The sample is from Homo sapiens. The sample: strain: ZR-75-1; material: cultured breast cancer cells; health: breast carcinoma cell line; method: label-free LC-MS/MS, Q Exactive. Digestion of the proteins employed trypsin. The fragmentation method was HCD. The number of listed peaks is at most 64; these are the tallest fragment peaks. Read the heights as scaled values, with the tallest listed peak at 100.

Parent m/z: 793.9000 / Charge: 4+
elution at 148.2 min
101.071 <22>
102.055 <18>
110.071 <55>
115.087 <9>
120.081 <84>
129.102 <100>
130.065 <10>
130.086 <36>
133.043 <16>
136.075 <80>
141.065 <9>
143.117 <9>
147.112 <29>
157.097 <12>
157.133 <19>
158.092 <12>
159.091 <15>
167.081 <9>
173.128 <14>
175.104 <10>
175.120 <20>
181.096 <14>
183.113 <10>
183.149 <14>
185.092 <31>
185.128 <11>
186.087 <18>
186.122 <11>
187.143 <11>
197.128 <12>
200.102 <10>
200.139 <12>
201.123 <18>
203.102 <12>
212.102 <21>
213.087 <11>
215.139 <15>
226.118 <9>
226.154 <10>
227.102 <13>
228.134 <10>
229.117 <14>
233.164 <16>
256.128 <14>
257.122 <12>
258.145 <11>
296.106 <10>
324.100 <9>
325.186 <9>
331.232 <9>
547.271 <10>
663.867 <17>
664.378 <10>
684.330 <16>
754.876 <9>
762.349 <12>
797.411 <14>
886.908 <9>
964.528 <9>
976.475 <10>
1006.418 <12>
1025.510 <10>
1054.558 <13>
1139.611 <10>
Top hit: TTANAIYC(+57.02)PPKLQATLDMQSGIIHAAEEK at M+1 (confidence 35%); else TTAN(+0.98)AIYC(+57.02)PPKLQATLDMQSGIIHAAEEK (confidence 10%); else TTANAIYC(+57.02)PPKLQ(+0.98)ATLDMQSGIIHAAEEK (confidence 5%); else TTANAIYC(+57.02)PPKLQATLDMQ(+0.98)SGIIHAAEEK (confidence 5%); else something unlisted (confidence 45%)
Marked peaks (first sequence): 101.071 = immonium Q; 102.055 = immonium E; 110.071 = immonium H; 129.102 = y1-H2O+; 130.086 = y1-NH3+; 133.043 = immonium C(cam); 136.075 = immonium Y; 147.112 = y1+; 185.092 = b2-H2O+; 203.102 = b2+; 256.128 = b3-H2O+; 257.122 = int(ANA); 258.145 = y2-H2O+; 547.271 = y5+; 684.330 = y6+; 797.411 = y7+; 1054.558 = y10+